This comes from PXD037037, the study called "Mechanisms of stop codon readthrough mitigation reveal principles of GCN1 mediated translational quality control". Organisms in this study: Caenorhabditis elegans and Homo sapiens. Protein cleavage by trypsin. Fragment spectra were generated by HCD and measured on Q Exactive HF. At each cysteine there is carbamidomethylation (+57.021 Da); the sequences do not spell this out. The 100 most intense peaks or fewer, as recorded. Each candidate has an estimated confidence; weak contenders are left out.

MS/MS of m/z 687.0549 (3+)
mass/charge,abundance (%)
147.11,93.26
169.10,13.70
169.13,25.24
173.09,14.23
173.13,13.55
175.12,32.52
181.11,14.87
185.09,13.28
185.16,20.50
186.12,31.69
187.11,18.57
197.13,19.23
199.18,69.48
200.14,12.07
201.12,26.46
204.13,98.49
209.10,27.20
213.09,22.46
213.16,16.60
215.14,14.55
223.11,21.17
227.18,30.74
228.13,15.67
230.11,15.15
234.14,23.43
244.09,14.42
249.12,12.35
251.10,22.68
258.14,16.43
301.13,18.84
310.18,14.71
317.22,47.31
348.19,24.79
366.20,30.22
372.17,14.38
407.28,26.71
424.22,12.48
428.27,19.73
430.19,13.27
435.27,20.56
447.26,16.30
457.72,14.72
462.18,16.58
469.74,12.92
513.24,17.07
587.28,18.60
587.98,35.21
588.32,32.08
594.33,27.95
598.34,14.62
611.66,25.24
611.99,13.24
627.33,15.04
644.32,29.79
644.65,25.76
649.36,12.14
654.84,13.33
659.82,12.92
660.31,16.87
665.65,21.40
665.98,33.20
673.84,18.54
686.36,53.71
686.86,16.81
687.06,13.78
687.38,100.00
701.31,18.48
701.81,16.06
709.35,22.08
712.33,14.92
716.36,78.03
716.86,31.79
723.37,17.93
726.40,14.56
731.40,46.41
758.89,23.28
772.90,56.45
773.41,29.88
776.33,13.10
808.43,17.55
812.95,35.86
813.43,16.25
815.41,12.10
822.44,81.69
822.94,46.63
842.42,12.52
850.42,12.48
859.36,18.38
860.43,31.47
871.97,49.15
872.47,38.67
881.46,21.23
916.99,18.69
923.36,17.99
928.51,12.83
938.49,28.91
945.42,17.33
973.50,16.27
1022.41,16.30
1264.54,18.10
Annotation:
ion	m/z
y_1	147.11
y_2	204.13
y_3	317.22
y_14++	812.95
y_15+++	587.98
y_16++	916.99
y_16+++	611.66
y_17+++	649.36
b_2	227.18
b_4	435.27
b_5	598.34
b_7	850.42
b_12++	716.36
b_13++	772.90
b_14++	822.44
b_15++	871.97
b_16++	928.51
y_2-H2O	186.12
y_2-NH3	187.11
b_14-H2O++	813.43
a_2	199.18
a_4	407.28
internal AHY	372.17
y_15+++ isotope	588.32
b_12++ isotope	716.86
b_14++ isotope	822.94
b_15++ isotope	872.47
Candidates, best first:
  LLAHYHDNVRPDIVVLGK (prob. 0.99)
Modifications: none
Formula: C94H151N27O25
Monoisotopic mass: 2058.1374 Da
Error: +2.6 ppm
Matched intensity: 41%
Source protein: Probable ornithine aminotransferase, mitochondrial (oatr-1, Q18040)
Protein's organism: Caenorhabditis elegans
Neutral mass: 2058.143 Da
Probable second peptide in the scan: VM[Oxidation]RDEEM[Oxidation]YLEHFVNSK, 3+, precursor 686.98. Ions: y_2 234.14, y_3 348.19, y_4 447.26, y_5 594.33, b_6 776.33, y_7 860.43, b_7 923.36